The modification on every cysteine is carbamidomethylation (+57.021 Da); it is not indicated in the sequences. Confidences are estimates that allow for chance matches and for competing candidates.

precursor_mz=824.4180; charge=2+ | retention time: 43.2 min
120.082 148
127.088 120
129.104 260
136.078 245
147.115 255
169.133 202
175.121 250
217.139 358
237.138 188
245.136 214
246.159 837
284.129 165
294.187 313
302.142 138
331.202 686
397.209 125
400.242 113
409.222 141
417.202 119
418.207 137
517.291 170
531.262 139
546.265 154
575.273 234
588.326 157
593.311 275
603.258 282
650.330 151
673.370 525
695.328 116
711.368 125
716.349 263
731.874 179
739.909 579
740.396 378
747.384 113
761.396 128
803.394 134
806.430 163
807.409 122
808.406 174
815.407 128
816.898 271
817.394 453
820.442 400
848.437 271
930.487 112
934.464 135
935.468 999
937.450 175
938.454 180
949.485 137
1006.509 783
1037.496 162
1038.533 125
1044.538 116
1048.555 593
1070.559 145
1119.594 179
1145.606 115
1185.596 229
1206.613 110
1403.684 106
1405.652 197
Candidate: IMEETNTQIAWPSK, probability 0.90
PTMs: none
Elemental formula: C72H114N18O24S
Mass error: +14.6 ppm
Intensity explained: 17%
Bond coverage: 8 of 13
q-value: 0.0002
From protein: Protein bicaudal C homolog 1 (BICC1, Q9H694)
Taxon: Homo sapiens
Order not shown by the fragments: I1-M2, T7-I9, P12-S13
Peak annotations: y1 at 147.115, y3 at 331.202, y4 at 517.291, y5 at 588.326, y8 at 930.487, y9 at 1044.538, y10 at 1145.606, y12 at 1403.684, b2 at 245.136, y1-18 at 129.104, a2 at 217.139, p-18^2+ at 815.407
Probable second peptide in the scan: HETAQQLEVLEQQSTSLGQDAR [z=3] - y1 at 175.121, y2 at 246.159, y5 at 546.265, b7 at 808.406, y9 at 934.464, b8 at 937.450

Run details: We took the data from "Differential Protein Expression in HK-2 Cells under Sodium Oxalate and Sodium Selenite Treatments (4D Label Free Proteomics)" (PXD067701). Taxonomy: Homo sapiens. Experimental condition: strain: HK-2; material: cells. Peptides were produced with trypsin as the protease. Peptides were fragmented with HCD and the spectra were recorded on Q Exactive.